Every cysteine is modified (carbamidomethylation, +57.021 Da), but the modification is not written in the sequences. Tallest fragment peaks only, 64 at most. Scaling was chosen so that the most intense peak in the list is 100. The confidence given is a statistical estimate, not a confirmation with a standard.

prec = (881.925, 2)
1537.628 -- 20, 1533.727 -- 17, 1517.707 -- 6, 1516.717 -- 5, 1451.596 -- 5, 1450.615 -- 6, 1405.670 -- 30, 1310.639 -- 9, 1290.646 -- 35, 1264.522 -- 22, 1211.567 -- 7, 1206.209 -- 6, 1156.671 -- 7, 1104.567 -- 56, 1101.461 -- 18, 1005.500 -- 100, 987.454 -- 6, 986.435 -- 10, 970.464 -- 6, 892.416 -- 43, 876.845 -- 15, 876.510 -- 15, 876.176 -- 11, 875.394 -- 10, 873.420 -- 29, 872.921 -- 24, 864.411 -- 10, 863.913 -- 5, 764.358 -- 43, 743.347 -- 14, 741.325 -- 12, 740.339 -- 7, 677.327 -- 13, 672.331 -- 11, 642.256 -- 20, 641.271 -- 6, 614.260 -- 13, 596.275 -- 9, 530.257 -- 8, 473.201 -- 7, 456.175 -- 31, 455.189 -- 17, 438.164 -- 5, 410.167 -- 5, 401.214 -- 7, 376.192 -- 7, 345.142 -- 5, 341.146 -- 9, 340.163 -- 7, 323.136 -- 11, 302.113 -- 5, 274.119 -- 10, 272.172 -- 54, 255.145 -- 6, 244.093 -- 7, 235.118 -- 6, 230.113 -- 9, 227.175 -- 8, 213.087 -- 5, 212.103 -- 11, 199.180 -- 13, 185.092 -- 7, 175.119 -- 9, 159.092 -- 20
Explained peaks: imm(W) 159.092, y1 175.119, b2-H2O 212.103, b2-NH3 213.087, b2 230.113, internal-QD 244.093, y2-NH3 255.145, y2 272.172, internal-DW-CO 274.119, internal-DW 302.113, b3-H2O 340.163, b3-NH3 341.146, internal-TQD 345.142, y3 401.214, b4-H2O 455.189, b4-NH3 456.175, b4 473.201, y4 530.257, b5-H2O 641.271, b5-NH3 642.256, y5 677.327, b6-H2O 740.339, b6-NH3 741.325, y6 764.358, p-H2O(2+) 872.921, p-H2O(2+) iso1 873.420, y7-NH3 875.394, y7 892.416, y8 1005.500, y9 1104.567, y10 1290.646, y11 1405.670, y12-NH3 1516.717, y12 1533.727
Top hit: QTQDWVLQSFEEPR
Assignment confidence: confident, 99%
Competing matches: n/a
Formula: C78H115N21O26; Monoisotopic mass: 1761.8322 Da; Intensity explained: 70%; Backbone bonds with an ion: 12 of 13; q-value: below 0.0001; Taxon: Homo sapiens; Neutral mass: 1761.835 Da; Residues the ladder does not order: Q1-T2

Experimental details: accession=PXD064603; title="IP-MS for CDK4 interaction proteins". The sample material stems from Homo sapiens. Experimental condition: strain: HEK-293T; material: cells; genotype: Flag-CDK4 overexpression; treatment: anti-Flag immunoprecipitation; time: 48 h after transfection; extract: Flag M2-agarose pull-down, SDS-PAGE. Protease for the digest: trypsin. Spectra from Orbitrap Fusion Lumos, fragmentation method HCD.